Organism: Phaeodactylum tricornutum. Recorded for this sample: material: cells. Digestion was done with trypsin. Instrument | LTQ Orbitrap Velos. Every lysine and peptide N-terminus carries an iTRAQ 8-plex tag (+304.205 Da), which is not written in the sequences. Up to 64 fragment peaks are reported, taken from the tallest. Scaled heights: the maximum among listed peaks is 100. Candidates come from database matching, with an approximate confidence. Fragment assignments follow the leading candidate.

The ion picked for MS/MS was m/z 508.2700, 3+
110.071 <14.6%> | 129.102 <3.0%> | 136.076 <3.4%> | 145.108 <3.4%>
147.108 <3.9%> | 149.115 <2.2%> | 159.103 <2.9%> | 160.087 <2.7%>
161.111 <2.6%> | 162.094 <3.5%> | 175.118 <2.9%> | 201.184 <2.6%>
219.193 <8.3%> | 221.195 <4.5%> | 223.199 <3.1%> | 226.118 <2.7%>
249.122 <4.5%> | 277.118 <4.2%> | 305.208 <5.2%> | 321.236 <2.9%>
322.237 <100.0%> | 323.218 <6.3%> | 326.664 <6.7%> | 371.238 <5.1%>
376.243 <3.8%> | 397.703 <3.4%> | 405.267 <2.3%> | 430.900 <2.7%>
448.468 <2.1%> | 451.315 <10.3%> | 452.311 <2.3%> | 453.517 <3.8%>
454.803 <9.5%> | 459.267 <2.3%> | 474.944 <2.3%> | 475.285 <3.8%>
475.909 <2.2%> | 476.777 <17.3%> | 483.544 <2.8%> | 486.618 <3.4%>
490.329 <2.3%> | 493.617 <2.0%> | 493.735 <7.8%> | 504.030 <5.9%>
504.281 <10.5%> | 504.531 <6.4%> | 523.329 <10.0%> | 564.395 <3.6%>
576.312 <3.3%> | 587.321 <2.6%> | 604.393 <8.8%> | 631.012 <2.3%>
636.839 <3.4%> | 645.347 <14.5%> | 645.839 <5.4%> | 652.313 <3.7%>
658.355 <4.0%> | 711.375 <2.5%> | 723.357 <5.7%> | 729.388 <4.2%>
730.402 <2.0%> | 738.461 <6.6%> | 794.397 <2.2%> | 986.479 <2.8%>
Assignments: y1 = 175.12 | y3 = 371.24 | y5 = 587.32 | y6 = 658.36 | y7 = 729.39 | b1 = 376.24 | b3 = 652.31 | b4 = 723.36 | b5 = 794.40 | y7-H2O = 711.38 | b5-CH4SO = 730.40
Sequences that fit: {"AEM[Oxidation]AAAATDPVR": 0.90}
Calculated mass: 1521.7764 Da; Backbone bonds with an ion: 8 of 11; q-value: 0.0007; Protein match: Coatomer subunit alpha (PHATRDRAFT_21929, B7G4Z7); Species: Phaeodactylum tricornutum